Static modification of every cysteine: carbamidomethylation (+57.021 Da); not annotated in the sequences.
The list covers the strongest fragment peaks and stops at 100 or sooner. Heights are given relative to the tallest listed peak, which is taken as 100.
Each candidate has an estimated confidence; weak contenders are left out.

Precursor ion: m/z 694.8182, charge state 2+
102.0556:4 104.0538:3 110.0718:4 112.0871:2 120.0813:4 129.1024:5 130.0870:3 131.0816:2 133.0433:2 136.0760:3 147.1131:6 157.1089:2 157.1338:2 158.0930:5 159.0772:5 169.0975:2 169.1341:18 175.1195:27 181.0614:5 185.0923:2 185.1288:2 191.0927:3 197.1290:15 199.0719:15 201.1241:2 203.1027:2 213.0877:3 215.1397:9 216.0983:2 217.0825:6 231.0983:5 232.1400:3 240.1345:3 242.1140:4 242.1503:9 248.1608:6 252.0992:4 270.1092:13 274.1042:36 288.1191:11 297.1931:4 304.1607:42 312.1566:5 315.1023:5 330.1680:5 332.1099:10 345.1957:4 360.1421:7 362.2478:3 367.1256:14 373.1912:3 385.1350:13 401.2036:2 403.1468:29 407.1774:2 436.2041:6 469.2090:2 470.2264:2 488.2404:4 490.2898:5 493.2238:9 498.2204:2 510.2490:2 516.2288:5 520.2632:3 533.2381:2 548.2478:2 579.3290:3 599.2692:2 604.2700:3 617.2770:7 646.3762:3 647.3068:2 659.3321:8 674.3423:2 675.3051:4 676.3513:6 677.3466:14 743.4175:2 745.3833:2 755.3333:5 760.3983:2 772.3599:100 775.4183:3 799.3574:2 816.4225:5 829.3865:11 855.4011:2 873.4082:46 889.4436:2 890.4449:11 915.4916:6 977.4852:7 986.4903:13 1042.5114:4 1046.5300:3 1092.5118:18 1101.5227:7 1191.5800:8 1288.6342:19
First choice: [+42.0106]-SSADITPAANDER
Match confidence: 99%
PTMs: acetylation on the N-terminus
Chemical formula: C55H89N17O25
Calculated monoisotopic mass: 1387.6216 Da
Matched intensity: 58%
Protein: Phosphoenolpyruvate carboxylase (ppc, A0ABY3Z4W4)
Location: 2-14
Species: Streptomyces rimosus
What each peak is: a1 at 102.06, immonium R-NH3 at 112.09, int SA-CO at 131.08, y1-H2O at 157.11, y1-NH3 at 158.09, int SA at 159.08, int PA at 169.10, y1 at 175.12, int IT-H2O at 197.13, b2-H2O at 199.07, int IT at 215.14, b2 at 217.08, int PAA at 240.13, b3-H2O at 270.11, int SAD at 274.10, b3 at 288.12, y2 at 304.16, int DIT-H2O at 312.16, int DIT at 330.17, b4-H2O at 385.14, int ADIT at 401.20, b4 at 403.15, b5-H2O at 498.22, b5 at 516.23, y4 at 533.24, b6-H2O at 599.27, y5 at 604.27, b6 at 617.28, y6 at 675.31, y7-NH3 at 755.33, y7 at 772.36, y8-H2O at 855.40, y8 at 873.41, y9 at 986.49, y10 at 1101.52

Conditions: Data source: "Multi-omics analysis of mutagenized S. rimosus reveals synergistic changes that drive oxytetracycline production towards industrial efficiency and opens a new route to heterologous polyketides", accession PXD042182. The sample under study is from Streptomyces rimosus subsp. rimosus. The sample: material: cells. The peptides result from digestion with trypsin. These spectra were measured on Q Exactive HF. The software merged each recognised isotope cluster into one peak at charge 1.